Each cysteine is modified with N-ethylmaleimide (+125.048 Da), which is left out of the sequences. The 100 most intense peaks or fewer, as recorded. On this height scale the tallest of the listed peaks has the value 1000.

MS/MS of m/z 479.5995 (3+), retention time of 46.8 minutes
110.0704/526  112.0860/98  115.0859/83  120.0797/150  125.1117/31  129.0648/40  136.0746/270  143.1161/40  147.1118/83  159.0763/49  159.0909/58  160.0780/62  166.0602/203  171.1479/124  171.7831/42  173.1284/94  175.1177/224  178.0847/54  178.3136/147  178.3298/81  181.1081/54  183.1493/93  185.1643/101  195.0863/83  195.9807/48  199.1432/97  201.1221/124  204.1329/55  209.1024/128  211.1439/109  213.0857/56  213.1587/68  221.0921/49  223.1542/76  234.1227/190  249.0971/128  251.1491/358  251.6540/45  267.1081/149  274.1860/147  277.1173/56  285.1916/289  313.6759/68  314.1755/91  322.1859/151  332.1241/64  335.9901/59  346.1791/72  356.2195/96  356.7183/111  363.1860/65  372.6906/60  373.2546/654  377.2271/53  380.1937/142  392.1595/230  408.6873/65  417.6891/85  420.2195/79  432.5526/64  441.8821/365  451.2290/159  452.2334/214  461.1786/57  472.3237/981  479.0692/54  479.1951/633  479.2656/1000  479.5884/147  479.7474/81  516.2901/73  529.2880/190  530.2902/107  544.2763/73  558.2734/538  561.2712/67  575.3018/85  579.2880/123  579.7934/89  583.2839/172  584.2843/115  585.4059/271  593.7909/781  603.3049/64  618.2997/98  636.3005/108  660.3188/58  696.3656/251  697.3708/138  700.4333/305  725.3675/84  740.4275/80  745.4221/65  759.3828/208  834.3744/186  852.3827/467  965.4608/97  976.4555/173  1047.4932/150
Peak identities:
175.1177: y1 +R
274.1860: y2 +V
373.2546: y3 +V
472.3237: y4 +V
585.4059: y5 +I
700.4333: y6 +D
267.1081: b2 +EH
380.1937: b3 +I
451.2290: b4 +A
579.2880: b5 +Q
636.3005: b6 +G
852.3827: b8 +TD
965.4608: b9 +I
249.0971: b2-H2O
561.2712: b5-H2O
618.2997: b6-H2O
834.3744: b8-H2O
417.6891: b8-H2O^2
322.1859: internal HIA
110.0704: Imm-H
112.0860: Imm-R-NH3
First choice: EHIAQGTDIVVVR (very strong, 99%)
Calculated mass: 1435.7783 Da | Mass error: -1.2 ppm | Matched intensity: 32% | Bond coverage: 11 of 12 | Precursor neutral mass: 1435.777 Da | Order not fixed by the main ion series: E1-H2

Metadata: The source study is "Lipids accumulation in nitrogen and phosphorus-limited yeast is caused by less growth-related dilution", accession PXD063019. Species in the dataset: Yarrowia lipolytica and Rhodotorula toruloides. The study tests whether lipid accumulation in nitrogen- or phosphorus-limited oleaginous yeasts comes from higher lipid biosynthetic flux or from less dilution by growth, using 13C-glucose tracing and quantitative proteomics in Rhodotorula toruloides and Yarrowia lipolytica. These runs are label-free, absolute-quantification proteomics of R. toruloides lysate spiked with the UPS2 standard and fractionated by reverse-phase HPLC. The sample: strain: IFO0880; material: cells; method: label-free data-dependent acquisition, Orbitrap Fusion Lumos. The digesting enzyme was trypsin. The spectra were recorded with HCD fragmentation.